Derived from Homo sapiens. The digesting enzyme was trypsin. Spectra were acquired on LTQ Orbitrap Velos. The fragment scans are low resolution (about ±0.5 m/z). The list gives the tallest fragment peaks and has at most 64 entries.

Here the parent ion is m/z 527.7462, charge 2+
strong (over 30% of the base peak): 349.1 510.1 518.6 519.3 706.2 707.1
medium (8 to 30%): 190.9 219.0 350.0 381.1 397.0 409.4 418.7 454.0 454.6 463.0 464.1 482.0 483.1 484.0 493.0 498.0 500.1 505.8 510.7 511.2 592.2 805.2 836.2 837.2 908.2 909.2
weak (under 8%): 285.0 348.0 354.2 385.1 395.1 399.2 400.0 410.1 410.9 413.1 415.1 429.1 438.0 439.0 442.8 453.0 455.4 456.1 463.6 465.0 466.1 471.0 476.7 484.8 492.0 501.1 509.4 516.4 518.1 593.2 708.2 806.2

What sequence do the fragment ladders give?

The precursor at m/z 527.7462, charge 2+, has a neutral mass of 1053.478 Da.

In the y series, reading runs from the C-terminus and begins at water plus a proton (19.018):
y? 349.1: +330.1 = a gap, left open
y? 464.1: +115.0 = D
y? 592.2: +128.1 = K/Q
y? 836.2: +244.0 = a gap that fits D + E, or F + P, or L/I + M, or M(+15.99) + P (order open)
Remainder from the last y ion to MH+: 218.3 = a gap that fits A + F, or A + M(+15.99), or C + D, or M + S (order open)

b series, N-terminal end first, starting from the mass of a proton (1.007):
b2 219.0: +218.0 = a gap that fits A + F, or A + M(+15.99), or C + D, or M + S (order open)
b3 348.0: +129.0 = E
b4 463.0: +115.0 = D
b6 706.2: +243.2 = a gap that fits D + K/Q, or E + N, or G + W, or R + S (order open)
b7 805.2: +99.0 = V
b8 908.2: +103.0 = C
Between the last b ion and the whole peptide (MH+ - H2O): 128.3 = K/Q

What the steps support is [218.0]ED(K/Q)DVC(K/Q); they leave the rest open.

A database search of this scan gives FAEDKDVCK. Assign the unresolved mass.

- FA: calculated 218.106, observed 218.0
Its calculated mass is 1053.480 Da, and the precursor gives 1053.478.

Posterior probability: 90%
Ion assignments: 349.1 (y3+), 464.1 (y4+), 592.2 (y5+), 836.2 (y7+), 418.7 (y7++), 454.0 (y8++), 219.0 (b2+), 348.0 (b3+), 463.0 (b4+), 706.2 (b6+), 805.2 (b7+), 908.2 (b8+), 190.9 (a2+), 518.6 (precursor-H2O++), 593.2 (y5+ M+1), 806.2 (b7+ M+1)